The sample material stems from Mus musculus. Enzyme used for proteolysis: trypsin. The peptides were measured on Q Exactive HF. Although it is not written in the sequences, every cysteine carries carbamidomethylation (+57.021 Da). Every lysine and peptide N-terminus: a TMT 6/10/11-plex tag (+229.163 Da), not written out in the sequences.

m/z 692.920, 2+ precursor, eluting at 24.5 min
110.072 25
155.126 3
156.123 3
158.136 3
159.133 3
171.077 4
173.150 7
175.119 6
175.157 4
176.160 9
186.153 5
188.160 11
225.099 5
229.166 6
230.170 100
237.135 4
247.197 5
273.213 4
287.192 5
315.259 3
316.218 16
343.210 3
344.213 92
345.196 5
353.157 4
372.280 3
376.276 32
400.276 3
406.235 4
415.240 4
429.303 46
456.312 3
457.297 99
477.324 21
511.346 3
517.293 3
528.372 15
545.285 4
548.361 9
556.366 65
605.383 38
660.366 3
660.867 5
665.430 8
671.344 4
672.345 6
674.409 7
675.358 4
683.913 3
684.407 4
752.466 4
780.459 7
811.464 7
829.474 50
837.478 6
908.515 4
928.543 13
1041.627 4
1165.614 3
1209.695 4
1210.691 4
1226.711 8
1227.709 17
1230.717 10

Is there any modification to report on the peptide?
No, there is none to report.

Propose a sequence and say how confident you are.
NLVHSGATK
Probability correct: 0.99
Competing matches: none in contention

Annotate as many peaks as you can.
H immonium = 110.072, int(HS) = 225.099, whole tag = 230.170, int(VH) = 237.135, a1 = 316.218, b1 = 344.213, int(HSGA) = 353.157, y1 = 376.276, y6-H2O(2+) = 406.235, y6(2+) = 415.240, a2 = 429.303, b2 = 457.297, y2 = 477.324, a3 = 528.372, y3 = 548.361, b3 = 556.366, y4 = 605.383, y5-H2O = 674.409, precursor-H2O(2+) = 683.913, precursor-NH3(2+) = 684.407, a5 = 752.466, b5 = 780.459, y6-H2O = 811.464, y6 = 829.474, b6 = 837.478, b7 = 908.515, y7 = 928.543, y8 = 1041.627

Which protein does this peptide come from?
Bleomycin hydrolase (Blmh, Q8R016), residues 194 to 202.

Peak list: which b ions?
b1, b2, b3, b5, b6 and b7.

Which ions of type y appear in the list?
y1, y2, y3, y4, y6, y7 and y8.

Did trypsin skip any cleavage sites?
Count: 0.